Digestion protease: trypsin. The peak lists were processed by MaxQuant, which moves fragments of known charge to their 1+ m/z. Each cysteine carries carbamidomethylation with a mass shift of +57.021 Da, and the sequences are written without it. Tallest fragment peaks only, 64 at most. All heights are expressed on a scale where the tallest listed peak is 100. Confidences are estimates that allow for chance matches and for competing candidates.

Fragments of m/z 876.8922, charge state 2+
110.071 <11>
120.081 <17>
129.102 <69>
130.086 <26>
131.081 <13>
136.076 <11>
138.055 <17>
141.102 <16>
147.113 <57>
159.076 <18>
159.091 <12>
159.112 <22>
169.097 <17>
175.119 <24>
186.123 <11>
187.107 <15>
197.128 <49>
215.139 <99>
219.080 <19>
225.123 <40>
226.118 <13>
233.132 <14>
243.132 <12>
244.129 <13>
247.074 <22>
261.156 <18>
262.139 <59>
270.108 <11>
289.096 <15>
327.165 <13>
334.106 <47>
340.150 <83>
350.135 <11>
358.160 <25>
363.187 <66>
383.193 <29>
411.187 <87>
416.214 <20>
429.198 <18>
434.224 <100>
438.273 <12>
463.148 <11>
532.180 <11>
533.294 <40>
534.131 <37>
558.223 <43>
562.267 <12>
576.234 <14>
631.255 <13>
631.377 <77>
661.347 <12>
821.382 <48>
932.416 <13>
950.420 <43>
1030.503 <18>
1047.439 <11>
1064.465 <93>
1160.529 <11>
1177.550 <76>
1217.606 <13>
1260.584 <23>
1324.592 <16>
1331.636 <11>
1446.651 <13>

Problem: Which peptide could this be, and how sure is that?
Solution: {"EIDAM[Oxidation]LNECQVATDK": "secure, 99%"}

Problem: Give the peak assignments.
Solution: 147.113 = y1 | 262.139 = y2 | 363.187 = y3 | 434.224 = y4 | 533.294 = y5 | 661.347 = y6 | 821.382 = y7 | 950.420 = y8 | 1064.465 = y9 | 1177.550 = y10 | 1324.592 = y11 | 243.132 = b2 | 358.160 = b3 | 429.198 = b4 | 576.234 = b5 | 129.102 = y1-H2O | 130.086 = y1-NH3 | 244.129 = y2-H2O | 416.214 = y4-H2O | 1047.439 = y9-NH3 | 1160.529 = y10-NH3 | 1260.584 = y11-CH4SO | 1446.651 = y13-CH4SO | 225.123 = b2-H2O | 340.150 = b3-H2O | 558.223 = b5-H2O | 215.139 = a2 | 219.080 = int AM[Oxidation] | 289.096 = int CQ | 334.106 = int DAM[Oxidation] | 532.180 = int NECQ

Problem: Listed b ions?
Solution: b2, b3, b4 and b5.

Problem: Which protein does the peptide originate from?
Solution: Uncharacterized protein LOC118280206 (LOC118280206, A0A9R0E4D1, Spodoptera frugiperda), residues 1349 to 1363 (not unique: other genes encoding it, 1).

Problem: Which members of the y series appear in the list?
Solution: y1, y2, y3, y4, y5, y6, y7, y8, y9, y10 and y11.

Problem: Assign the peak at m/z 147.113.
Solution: At m/z 147.113 the ion is y1, which denotes the last residue (K), charge 1+.